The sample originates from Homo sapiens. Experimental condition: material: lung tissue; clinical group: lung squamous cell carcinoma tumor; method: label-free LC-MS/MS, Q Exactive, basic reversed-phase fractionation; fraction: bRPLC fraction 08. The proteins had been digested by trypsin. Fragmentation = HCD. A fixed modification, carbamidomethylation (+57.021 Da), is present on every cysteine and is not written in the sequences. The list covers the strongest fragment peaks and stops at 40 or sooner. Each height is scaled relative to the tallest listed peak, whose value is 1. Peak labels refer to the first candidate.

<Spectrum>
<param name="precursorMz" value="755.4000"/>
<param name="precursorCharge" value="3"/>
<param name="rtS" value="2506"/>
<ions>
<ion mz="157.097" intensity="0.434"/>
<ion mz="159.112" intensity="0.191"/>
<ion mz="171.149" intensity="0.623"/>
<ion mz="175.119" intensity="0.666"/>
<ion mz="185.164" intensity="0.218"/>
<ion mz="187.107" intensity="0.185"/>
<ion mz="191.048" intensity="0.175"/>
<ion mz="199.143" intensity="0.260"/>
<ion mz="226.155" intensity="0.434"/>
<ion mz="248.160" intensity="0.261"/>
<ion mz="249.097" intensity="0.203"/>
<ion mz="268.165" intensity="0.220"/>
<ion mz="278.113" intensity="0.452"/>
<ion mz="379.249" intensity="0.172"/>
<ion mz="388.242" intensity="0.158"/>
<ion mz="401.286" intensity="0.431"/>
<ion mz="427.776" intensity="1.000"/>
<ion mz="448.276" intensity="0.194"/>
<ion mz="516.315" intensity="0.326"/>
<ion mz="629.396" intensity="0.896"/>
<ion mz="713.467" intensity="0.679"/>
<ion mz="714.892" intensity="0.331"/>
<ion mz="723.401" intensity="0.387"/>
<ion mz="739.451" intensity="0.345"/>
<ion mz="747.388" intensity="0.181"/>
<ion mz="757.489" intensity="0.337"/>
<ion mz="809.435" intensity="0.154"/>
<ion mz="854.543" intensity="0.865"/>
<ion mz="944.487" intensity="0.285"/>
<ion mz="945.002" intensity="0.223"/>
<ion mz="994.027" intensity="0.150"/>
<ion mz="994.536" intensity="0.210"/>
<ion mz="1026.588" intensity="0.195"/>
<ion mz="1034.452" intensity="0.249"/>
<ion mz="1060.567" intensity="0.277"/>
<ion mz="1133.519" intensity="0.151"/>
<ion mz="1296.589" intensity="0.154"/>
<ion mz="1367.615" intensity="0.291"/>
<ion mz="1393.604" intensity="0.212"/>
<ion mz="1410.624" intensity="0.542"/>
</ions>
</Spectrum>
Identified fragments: 175.119 -> y1+ +R, 401.286 -> y3+ +LI, 516.315 -> y4+ +D, 629.396 -> y5+ +I, 757.489 -> y6+ +K, 379.249 -> y6++, 854.543 -> y7+ +P, 427.776 -> y7++, 1026.588 -> y9+ +GD, 994.027 -> y17++, 278.113 -> b2+ +[+43.0058]-AY, 1410.624 -> b12+, 1393.604 -> b12-NH3+, 157.097 -> int. VG, 159.112 -> int. SV-CO, 187.107 -> int. SV, 226.155 -> int. PK, 994.536 -> y17++ M+1
Peptide call: [+43.0058]-AYVFERDQSVGDPKIDLIR - 90%
Modified residues: carbamylation on the N-terminus
Molecular formula: C100H158N28O32
Explained intensity: 56%
From protein: Lysosome membrane protein 2 (SCARB2, Q14108)
Organism: Homo sapiens
Order not shown by the fragments: A1-Y2, V3-V10, G11-D12